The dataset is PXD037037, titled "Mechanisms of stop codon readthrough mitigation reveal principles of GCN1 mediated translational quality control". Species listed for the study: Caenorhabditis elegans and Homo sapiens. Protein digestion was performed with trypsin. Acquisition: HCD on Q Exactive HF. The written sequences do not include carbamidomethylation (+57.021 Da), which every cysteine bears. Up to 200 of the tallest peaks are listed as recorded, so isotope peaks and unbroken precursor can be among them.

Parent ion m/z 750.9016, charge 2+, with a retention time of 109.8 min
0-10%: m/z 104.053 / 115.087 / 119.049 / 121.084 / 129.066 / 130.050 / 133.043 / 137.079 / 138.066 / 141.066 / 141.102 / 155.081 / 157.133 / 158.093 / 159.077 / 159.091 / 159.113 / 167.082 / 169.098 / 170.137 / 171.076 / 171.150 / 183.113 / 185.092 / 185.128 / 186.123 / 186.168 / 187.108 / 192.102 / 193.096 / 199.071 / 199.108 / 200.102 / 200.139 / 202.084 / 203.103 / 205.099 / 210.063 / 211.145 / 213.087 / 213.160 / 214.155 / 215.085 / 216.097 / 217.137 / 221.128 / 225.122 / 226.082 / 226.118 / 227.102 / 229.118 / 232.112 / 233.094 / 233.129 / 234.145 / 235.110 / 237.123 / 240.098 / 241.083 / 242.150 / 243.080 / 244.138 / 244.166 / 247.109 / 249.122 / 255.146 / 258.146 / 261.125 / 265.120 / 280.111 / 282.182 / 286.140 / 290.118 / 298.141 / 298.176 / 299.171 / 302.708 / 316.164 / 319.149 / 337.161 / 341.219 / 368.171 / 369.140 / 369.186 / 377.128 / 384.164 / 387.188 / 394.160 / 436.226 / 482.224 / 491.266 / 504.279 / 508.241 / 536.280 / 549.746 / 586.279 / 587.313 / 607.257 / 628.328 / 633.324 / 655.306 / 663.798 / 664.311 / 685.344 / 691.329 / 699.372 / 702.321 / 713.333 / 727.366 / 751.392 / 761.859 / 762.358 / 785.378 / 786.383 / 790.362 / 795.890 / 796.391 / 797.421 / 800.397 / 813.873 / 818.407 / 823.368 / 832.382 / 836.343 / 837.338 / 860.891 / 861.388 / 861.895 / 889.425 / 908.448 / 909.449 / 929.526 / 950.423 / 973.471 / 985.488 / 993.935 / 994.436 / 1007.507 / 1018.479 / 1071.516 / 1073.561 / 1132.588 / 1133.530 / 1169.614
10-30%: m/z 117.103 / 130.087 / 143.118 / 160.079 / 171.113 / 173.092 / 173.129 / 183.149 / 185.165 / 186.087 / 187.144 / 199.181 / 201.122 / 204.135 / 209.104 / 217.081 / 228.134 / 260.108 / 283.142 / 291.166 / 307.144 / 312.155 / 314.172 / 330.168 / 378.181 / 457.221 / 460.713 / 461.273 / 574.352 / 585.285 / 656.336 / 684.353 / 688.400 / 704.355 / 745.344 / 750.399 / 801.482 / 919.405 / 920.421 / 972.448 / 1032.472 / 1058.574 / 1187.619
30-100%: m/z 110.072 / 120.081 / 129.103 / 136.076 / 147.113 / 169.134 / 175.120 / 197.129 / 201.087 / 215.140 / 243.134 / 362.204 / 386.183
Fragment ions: y1 +K (147.113) | y2 +G (204.135) | y3 +S (291.166) | y4 +A (362.204) | y5 +V (461.273) | y6 +L (574.352) | y7 +N (688.400) | y8 +L (801.482) | y10 +EQ (1058.574) | y11 +E (1187.619) | b2 +AE (201.087) | b3 +L (314.172) | y1-H2O (129.103) | y1-NH3 (130.087) | y2-H2O (186.123) | y2-NH3 (187.108) | y11-H2O (1169.614) | a2 (173.092)
Proposed peptide: AELEEQLNLVASGK
ID confidence: 99%
Mods: none; Chemical formula: C64H109N17O24; Mass error: +3.7 ppm; Intensity explained: 16%; Taxon: Caenorhabditis elegans; Neutral mass: 1499.789 Da; Order not fixed by the main ion series: A1-E2, E5-Q6